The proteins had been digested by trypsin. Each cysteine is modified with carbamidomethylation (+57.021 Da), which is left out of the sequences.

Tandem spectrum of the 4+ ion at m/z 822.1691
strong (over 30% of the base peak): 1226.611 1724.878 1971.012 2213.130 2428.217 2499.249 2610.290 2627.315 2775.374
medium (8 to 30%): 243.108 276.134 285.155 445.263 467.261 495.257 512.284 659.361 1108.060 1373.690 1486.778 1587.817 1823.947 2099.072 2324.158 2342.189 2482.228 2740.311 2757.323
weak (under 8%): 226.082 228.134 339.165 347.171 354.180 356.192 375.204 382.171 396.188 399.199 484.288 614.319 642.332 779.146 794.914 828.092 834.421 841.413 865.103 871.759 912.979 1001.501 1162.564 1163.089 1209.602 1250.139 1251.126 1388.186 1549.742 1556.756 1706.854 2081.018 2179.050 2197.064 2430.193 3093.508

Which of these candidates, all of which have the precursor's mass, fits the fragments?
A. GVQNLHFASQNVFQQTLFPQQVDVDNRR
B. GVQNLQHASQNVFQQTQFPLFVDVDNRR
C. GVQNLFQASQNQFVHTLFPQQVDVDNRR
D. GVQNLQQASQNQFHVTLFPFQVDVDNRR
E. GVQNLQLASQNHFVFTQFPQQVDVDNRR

Pick C, GVQNLFQASQNQFVHTLFPQQVDVDNRR. The matched b and y ions number 11 for A, 6 for B, 19 for C, 7 for D and 9 for E.

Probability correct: 99%
Peak labels: 2499.249 (y21) | 2428.217 (y20) | 2610.290 (b23-NH3) | 1724.878 (y14) | 1226.611 (y10) | 1971.012 (y16) | 2213.130 (y18) | 2627.315 (b23) | 1823.947 (y15) | 659.361 (b6) | 2482.228 (y21-NH3) | 1587.817 (y13) | 1373.690 (y11) | 243.108 (internal QN) | 276.134 (internal FQ) | 512.284 (b5) | 2099.072 (y17) | 1486.778 (y12) | 285.155 (b3) | 2324.158 (y19-NH3) | 495.257 (b5-NH3) | 2757.323 (y23-NH3) | 445.263 (y3) | 1209.602 (y10-NH3) | 399.199 (b4) | 1250.139 (y21²⁺) | 382.171 (b4-NH3) | 1706.854 (y14-H2O) | 228.134 (internal VQ) | 642.332 (b6-NH3) | 356.192 (internal QNL) | 347.171 (internal FQA) | 3093.508 (b27-H2O) | 1556.756 (y26-NH3²⁺) | 484.288 (a5) | 1162.564 (y19-NH3²⁺) | 354.180 (internal PQQ) | 375.204 (internal NLF) | 1001.501 (y8) | 841.413 (b8-NH3)